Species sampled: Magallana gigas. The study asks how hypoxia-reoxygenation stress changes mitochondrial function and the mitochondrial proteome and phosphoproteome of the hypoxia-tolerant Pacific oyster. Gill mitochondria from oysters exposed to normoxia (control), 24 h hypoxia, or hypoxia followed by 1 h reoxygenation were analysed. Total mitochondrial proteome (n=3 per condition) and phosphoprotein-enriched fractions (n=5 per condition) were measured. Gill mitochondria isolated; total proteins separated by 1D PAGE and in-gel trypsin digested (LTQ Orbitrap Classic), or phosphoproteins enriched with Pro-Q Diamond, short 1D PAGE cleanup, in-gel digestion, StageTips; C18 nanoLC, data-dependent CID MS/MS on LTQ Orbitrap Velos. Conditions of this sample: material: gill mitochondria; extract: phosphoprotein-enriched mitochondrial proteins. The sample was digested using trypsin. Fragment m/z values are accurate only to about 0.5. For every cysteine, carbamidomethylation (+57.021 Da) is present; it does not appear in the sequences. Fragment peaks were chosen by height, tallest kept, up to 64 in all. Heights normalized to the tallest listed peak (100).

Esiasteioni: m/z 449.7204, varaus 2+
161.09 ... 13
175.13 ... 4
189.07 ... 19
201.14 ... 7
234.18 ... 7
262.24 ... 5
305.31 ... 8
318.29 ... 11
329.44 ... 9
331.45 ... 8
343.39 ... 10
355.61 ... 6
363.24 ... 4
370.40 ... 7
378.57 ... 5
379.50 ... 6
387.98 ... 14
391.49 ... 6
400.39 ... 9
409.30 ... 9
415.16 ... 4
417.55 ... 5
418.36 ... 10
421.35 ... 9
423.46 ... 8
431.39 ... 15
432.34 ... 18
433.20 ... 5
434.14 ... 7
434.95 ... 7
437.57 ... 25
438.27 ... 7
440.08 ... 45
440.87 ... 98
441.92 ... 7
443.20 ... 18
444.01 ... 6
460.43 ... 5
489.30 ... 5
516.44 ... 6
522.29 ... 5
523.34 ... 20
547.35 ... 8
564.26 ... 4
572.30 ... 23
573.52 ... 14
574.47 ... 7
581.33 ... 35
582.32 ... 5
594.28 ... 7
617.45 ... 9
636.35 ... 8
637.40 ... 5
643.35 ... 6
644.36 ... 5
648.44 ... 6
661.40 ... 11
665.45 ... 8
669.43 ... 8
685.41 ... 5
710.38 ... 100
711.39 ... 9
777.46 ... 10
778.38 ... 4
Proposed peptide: GMEYLASK
Assignment confidence: 99%
Also possible: none
Mods: none | Calculated monoisotopic mass: 897.4266 Da | Intensity explained: 41% | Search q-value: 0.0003 | Precursor neutral mass: 897.426 Da | Order not shown by the fragments: S7-K8
Peak annotations:
a(2)+ 161.09
b(2)+ 189.07
y(2)+ 234.18
y(3)+ 305.31
y(4)+ 418.36
y(7)++ 421.35
p-H2O++ 440.87
y(5)-NH3+ 564.26
y(5)+ 581.33
y(5)+ isotope 582.32
b(5)+ 594.28
b(6)+ 665.45
y(6)+ 710.38
y(6)+ isotope 711.39